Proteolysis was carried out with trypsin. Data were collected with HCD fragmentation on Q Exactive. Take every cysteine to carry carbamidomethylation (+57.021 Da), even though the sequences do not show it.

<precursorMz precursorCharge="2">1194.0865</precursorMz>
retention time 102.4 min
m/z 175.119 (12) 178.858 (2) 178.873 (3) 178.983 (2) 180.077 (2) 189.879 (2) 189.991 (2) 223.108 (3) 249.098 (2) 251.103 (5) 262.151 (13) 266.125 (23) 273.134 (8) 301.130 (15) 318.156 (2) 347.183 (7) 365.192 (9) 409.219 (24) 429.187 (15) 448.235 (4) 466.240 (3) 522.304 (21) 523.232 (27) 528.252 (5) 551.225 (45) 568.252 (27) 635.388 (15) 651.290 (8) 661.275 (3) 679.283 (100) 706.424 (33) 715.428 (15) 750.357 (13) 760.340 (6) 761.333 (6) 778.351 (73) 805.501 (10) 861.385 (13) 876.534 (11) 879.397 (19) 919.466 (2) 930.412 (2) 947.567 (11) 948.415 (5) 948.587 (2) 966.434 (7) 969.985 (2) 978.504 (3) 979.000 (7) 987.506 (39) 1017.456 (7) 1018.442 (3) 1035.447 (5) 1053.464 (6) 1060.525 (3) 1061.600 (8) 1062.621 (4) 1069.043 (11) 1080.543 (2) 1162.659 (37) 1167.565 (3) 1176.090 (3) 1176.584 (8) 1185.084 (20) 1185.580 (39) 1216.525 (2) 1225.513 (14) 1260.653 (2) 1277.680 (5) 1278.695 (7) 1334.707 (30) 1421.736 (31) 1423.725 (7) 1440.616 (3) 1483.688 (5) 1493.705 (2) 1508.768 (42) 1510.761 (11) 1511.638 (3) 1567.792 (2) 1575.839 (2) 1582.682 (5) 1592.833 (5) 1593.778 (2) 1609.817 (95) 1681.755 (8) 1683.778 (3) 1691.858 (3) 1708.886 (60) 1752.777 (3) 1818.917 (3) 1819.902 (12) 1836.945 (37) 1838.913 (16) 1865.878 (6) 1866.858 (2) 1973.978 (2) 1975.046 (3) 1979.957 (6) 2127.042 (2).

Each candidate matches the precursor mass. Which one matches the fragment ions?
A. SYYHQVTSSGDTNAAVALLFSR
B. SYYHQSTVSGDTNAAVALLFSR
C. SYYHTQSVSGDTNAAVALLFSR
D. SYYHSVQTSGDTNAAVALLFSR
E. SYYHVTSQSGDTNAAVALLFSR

Pick A, SYYHQVTSSGDTNAAVALLFSR. The number of matched b and y ions is 33 for A, 31 for B, 29 for C, 29 for D and 29 for E.

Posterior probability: 99%
Ions assigned:
679.283,b5
1609.817,y16
778.351,b6
1708.886,y17
551.225,b4
1508.768,y15
1185.580,precursor-NH3^2
987.506,y19^2
1162.659,y11
1836.945,y18
706.424,y6
1421.736,y14
1334.707,y13
523.232,a4
409.219,y3
266.125,HQ internal
522.304,y4
1185.084,precursor-H2O^2
879.397,b7
429.187,YHQ internal
635.388,y5
301.130,YH internal
1225.513,b11
262.151,y2
750.357,a6
861.385,b7-H2O
175.119,y1
1069.043,y20^2
876.534,y8
947.567,y9
805.501,y7
365.192,HQV internal
273.134,YH-CO internal
1681.755,b16
651.290,a5
979.000,y19-NH3^2
966.434,b8
1865.878,b18
1053.464,b9
761.333,b6-NH3
760.340,b6-H2O
1035.447,b9-H2O
1582.682,b15
251.103,b2
1277.680,y12
948.415,b8-H2O
661.275,b5-H2O
466.240,HQVT internal
1752.777,b17
1511.638,b14
223.108,a2
1691.858,y17-NH3
1440.616,b13
978.504,y19-H2O^2
1060.525,y20-NH3^2
1260.653,y12-NH3